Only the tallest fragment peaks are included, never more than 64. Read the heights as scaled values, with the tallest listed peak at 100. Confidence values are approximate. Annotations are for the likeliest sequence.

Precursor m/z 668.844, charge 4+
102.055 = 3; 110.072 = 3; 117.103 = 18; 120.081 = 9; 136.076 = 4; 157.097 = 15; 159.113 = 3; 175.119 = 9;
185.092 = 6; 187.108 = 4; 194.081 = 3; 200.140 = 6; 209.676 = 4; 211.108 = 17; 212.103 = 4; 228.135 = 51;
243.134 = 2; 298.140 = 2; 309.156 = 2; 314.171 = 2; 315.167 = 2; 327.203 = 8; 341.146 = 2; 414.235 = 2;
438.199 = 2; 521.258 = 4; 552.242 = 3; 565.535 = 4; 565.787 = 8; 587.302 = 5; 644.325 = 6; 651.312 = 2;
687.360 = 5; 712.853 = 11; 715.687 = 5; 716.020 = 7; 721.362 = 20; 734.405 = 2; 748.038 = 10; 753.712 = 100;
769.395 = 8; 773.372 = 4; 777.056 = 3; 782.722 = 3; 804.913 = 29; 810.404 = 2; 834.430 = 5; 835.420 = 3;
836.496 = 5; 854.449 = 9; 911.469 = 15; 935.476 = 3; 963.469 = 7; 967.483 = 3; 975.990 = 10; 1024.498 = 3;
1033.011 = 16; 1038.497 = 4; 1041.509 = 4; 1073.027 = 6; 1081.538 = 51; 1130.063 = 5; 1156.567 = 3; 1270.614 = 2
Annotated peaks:
175.119 → y1 +R
773.372 → y5
587.302 → y8 2+ +PFR
644.325 → y9 2+ +N
712.853 → y10 2+ +H
769.395 → y11 2+ +I
804.913 → y12 2+ +A
854.449 → y13 2+ +V
911.469 → y14 2+ +N
975.990 → y15 2+ +E
1033.011 → y16 2+ +N
1081.538 → y17 2+ +P
721.362 → y17 3+
1130.063 → y18 2+ +P
753.712 → y18 3+
782.722 → y19 3+ +S
228.135 → b2 +VQ
327.203 → b3 +V
414.235 → b4 +S
1156.567 → y8-NH3
1270.614 → y9-NH3
967.483 → y15-NH3 2+
1024.498 → y16-NH3 2+
1073.027 → y17-NH3 2+
211.108 → b2-NH3
200.140 → a2
157.097 → internal-SP-CO
159.113 → internal-VS-CO
185.092 → internal-SP
187.108 → internal-VS
212.103 → internal-PN
309.156 → internal-PPN
315.167 → internal-QVS
341.146 → internal-PNE
438.199 → internal-PPNE
552.242 → internal-PPNEN
651.312 → internal-PPNENV
102.055 → imm(E)
110.072 → imm(H)
120.081 → imm(F)
Match: VQVSPPNENVAIHNPFRPWWER (confident, 99%)
Theoretical neutral mass: 2671.3408 Da | Matched intensity: 80% | Bond coverage: 15 of 21 | Measured neutral mass: 2671.347 Da

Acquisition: Source species: Homo sapiens. Conditions of this sample: material: stimulated saliva; extract: LysC and trypsin digest; method: nano-LC C18 reversed phase, Q Exactive HF, top12 DDA HCD. Fragmented by HCD.